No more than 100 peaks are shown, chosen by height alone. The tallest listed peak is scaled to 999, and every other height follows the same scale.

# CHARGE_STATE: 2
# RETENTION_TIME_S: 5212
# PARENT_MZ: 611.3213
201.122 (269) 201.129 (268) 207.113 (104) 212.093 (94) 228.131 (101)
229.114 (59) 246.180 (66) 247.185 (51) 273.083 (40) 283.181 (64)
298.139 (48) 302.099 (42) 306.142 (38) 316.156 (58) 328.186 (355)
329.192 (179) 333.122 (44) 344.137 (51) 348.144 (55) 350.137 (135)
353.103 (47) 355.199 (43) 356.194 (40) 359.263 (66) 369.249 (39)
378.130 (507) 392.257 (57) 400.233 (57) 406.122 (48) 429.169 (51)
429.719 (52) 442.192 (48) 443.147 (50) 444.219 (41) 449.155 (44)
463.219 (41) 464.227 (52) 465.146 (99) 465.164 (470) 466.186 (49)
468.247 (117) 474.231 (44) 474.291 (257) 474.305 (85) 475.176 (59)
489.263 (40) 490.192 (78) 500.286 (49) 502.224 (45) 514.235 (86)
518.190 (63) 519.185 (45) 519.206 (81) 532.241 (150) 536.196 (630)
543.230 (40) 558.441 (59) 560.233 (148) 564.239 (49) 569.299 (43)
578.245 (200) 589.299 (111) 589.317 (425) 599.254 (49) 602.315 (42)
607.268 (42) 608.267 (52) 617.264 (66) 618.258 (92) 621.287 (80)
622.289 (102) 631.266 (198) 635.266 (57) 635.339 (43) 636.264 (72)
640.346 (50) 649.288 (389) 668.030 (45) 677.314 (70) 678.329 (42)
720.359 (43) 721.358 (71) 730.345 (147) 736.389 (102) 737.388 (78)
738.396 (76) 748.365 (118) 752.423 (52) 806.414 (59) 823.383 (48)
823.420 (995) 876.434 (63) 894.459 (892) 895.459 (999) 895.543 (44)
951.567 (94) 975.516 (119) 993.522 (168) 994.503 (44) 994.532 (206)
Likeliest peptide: DLVASFDDIVK
Confidence: high, 99%
Modified residues: none; Molecular formula: C55H88N12O19; Monoisotopic mass: 1220.6289 Da; Matched intensity: 52%; Bond coverage: 8 of 10; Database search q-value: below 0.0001; Measured neutral mass: 1220.628 Da
Peak identities: a2 = 201.122, b2 = 229.114, y2 = 246.180, internal ASF = 306.142, b3 = 328.186, b3 isotope = 329.192, y3 = 359.263, internal FDD = 378.130, internal SFDD = 465.164, b5-H2O = 468.247, y4 = 474.291, y5 = 589.317, p-H2O++ = 602.315, b7-H2O = 730.345, y6 = 736.389, y6 isotope = 737.388, y7 = 823.420, y8-H2O = 876.434, y8 = 894.459, y8 isotope = 895.459, y9-H2O = 975.516, y9 = 993.522, y9 isotope = 994.532

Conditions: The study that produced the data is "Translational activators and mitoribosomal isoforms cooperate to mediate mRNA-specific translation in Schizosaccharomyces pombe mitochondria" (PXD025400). This sample is of Schizosaccharomyces pombe 927 origin. Proteolysis: trypsin. Tandem mass spectra were obtained on timsTOF Pro.